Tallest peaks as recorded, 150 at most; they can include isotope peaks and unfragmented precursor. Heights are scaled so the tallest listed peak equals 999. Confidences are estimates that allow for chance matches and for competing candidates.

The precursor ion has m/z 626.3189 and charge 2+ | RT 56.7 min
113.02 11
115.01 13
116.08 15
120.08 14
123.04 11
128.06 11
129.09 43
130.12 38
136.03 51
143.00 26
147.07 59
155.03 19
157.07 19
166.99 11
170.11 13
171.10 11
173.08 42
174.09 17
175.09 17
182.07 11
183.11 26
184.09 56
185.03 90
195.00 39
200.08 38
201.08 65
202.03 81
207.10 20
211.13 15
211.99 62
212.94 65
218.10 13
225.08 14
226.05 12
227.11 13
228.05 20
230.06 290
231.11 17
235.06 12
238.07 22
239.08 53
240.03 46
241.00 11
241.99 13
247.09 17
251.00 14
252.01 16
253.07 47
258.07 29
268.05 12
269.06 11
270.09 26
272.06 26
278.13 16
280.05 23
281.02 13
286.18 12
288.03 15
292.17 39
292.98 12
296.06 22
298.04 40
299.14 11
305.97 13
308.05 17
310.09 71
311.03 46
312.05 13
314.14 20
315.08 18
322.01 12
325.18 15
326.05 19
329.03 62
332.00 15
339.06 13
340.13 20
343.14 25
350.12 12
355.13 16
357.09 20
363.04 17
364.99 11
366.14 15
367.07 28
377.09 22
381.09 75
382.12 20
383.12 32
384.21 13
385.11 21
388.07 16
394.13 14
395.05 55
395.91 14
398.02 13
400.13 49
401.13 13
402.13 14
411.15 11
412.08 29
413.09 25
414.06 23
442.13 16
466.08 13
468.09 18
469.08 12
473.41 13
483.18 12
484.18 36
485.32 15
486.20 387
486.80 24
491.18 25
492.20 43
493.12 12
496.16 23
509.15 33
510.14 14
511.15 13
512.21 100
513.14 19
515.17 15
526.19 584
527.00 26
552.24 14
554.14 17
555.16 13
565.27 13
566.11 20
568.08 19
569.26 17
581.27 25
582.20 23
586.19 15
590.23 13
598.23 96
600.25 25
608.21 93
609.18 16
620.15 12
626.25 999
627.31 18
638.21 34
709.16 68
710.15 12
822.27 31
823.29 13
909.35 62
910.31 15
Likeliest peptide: DNLSLAEQAYK, probability 0.99
Formula: C54H86N14O20 | Precursor error: +7.2 ppm | Neutral mass: 1250.623 Da
Peak assignments: 147.07 y1, 310.09 y2, 381.09 y3, 509.15 y4, 638.21 y5, 709.16 y6, 909.35 y8, 512.21 y9++, 230.06 b2, 343.14 b3, 211.99 b2-H2O, 212.94 b2-NH3, 326.05 b3-NH3, 412.08 b4-H2O, 526.19 b5-NH3, 202.03 a2, 402.13 a4, 136.03 imm(Y), 382.12 y3 13C, 510.14 y4 13C, 527.00 b5-NH3 13C, 710.15 y6 13C, 910.31 y8 13C

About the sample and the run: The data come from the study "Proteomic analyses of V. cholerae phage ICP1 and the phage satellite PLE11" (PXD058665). Species listed for the study: Vibrio cholerae O1 biovar El Tor str. N16961 and Vibrio phage ICP1_2006_E. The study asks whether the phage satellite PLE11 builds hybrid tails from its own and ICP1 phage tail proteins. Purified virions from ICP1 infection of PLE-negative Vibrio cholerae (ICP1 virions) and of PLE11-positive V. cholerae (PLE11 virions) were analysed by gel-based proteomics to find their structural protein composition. Sample details: strain: ICP1_2006_Dha_E deltaCRISPR deltacas2-3; material: purified ICP1 virions; genotype: PLE-negative host; treatment: infection with ICP1_2006_Dha_E deltaCRISPR deltacas2-3 at MOI 2.5. Peptides were generated by digestion with trypsin. Data were collected with HCD fragmentation on Orbitrap Fusion Lumos. Fragment masses are of low resolution, good to about 0.5 m/z.